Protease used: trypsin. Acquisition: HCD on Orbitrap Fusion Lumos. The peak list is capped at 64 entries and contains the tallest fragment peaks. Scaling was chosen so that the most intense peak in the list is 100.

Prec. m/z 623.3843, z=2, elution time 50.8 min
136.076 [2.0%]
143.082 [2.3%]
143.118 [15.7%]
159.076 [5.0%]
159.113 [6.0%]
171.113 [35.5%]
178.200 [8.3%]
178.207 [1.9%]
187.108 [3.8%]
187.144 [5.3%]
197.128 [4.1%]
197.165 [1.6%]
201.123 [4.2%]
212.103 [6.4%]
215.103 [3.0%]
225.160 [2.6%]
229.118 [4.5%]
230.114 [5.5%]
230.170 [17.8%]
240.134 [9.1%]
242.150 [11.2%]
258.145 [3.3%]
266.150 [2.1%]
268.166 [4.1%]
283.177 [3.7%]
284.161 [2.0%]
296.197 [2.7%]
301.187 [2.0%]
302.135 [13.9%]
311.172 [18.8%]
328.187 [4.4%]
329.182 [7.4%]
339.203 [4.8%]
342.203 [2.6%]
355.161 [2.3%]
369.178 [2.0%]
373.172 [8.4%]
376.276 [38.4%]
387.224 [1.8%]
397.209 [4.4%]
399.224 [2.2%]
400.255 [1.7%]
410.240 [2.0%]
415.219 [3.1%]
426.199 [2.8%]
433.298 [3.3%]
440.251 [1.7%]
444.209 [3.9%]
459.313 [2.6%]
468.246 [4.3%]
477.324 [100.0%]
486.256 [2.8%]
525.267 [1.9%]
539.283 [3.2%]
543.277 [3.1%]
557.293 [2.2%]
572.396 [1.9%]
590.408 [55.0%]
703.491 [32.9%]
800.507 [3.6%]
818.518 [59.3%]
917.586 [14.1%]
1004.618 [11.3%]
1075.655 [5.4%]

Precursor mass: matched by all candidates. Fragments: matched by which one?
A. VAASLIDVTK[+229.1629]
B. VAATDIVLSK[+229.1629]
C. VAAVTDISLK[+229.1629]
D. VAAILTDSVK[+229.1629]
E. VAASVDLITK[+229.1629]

Option E, VAASVDLITK[+229.1629]. Matched b and y fragment ions: 8 for A, 5 for B, 6 for C, 5 for D and 12 for E.

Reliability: high
Labelled peaks: 477.324 = y2+, 818.518 = y5+, 590.408 = y3+, 376.276 = y1+, 171.113 = b2+, 703.491 = y4+, 311.172 = b4-H2O+, 230.170 = intact tag, 143.118 = a2+, 917.586 = y6+, 302.135 = SVD internal, 1004.618 = y7+, 242.150 = b3+, 240.134 = ASV-H2O internal, 373.172 = ASVD internal, 329.182 = b4+, 212.103 = AAS-H2O internal, 159.113 = SV-CO internal, 230.114 = AAS internal, 1075.655 = y8+, 159.076 = AS internal, 229.118 = DL internal, 328.187 = VDL internal, 201.123 = DL-CO internal, 187.108 = SV internal, 800.507 = y5-H2O+, 258.145 = ASV internal, 415.219 = SVDL internal, 543.277 = b6+, 215.103 = VD internal, 342.203 = DLI internal, 459.313 = y2-H2O+, 143.082 = AA internal, 410.240 = b5-H2O+, 301.187 = a4+, 572.396 = y3-H2O+, 525.267 = b6-H2O+